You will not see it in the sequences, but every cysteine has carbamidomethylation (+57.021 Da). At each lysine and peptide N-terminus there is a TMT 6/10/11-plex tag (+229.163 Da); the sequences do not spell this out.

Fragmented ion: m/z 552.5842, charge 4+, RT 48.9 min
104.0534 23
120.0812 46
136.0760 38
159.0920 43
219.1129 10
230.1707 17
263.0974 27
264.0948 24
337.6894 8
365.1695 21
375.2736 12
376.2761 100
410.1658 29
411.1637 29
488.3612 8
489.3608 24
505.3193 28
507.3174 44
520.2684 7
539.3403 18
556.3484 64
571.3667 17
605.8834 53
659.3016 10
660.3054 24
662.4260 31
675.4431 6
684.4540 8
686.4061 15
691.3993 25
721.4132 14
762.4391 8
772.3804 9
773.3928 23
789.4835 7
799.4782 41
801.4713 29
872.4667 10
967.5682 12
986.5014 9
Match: KQPALDVLYDVMK [confident]
PTMs: only the fixed ones
Formula: C93[13C]12H174N19[15N]3O26S
Monoisotopic mass: 2206.3004 Da
Intensity explained: 43%
Bond coverage: 7 of 12
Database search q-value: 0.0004
Source protein: Eukaryotic translation initiation factor 3 subunit A (Eif3a, Q1JU68)
Protein positions: 24-36
Neutral mass: 2206.308 Da
Residues the ladder does not order: K1-D6
Peak identities: 376.2761: y1, 556.3484: b6^2+, 605.8834: b7^2+, 507.3174: y2, 136.0760: imm Y, 662.4260: b8^2+, 801.4713: b10^2+, 104.0534: imm M, 230.1707: tag ion, 721.4132: y4

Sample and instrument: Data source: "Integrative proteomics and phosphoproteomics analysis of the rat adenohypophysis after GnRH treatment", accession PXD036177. The sample material stems from Rattus norvegicus. Sample details: material: adenohypophysis; multiplexed conditions: negative control and GnRH (gonadorelin) treated. Digestion of the proteins employed trypsin. Tandem mass spectra were obtained on Q Exactive HF by means of HCD fragmentation.